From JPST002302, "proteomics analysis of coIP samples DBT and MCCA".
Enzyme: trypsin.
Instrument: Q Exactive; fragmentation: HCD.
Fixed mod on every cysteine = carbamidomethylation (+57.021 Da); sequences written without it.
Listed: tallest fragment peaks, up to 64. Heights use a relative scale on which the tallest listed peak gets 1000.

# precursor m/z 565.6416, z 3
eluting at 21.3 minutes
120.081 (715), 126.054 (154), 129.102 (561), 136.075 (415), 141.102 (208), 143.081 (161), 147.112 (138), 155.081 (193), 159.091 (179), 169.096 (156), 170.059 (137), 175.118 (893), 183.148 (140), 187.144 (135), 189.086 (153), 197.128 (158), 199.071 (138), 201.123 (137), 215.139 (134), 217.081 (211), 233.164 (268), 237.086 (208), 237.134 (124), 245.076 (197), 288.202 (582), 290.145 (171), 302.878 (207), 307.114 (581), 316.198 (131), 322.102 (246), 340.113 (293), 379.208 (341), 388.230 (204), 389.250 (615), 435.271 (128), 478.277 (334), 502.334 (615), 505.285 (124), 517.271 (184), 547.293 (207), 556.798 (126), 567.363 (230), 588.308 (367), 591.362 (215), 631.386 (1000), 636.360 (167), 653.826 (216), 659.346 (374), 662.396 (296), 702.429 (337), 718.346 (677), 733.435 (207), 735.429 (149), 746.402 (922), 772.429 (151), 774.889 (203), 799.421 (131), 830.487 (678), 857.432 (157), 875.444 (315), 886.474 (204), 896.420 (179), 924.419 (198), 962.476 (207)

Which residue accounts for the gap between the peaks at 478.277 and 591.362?
Gap 113.085: leucine or isoleucine (L/I), residue mass 113.084.

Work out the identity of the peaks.
175.118 (y1 +R), 288.202 (y2 +L), 389.250 (y3 +T), 502.334 (y4 +L), 746.402 (y6 +DE), 875.444 (y7 +E), 962.476 (y8 +S), 379.208 (b3 +LQH), 478.277 (b4 +V), 591.362 (b5 +L), 662.396 (b6 +A), 733.435 (b7 +A), 857.432 (y7-H2O)

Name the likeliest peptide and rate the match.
{"LQHVLAASEDELTLR": "99%"}

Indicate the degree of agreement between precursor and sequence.
m/z calculated: 565.6406. Resulting error: +1.8 ppm.

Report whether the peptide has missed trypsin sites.
None present.

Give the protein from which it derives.
Xin actin-binding repeat-containing protein 2 (Xirp2, Q4U4S6), residues 2383 to 2397.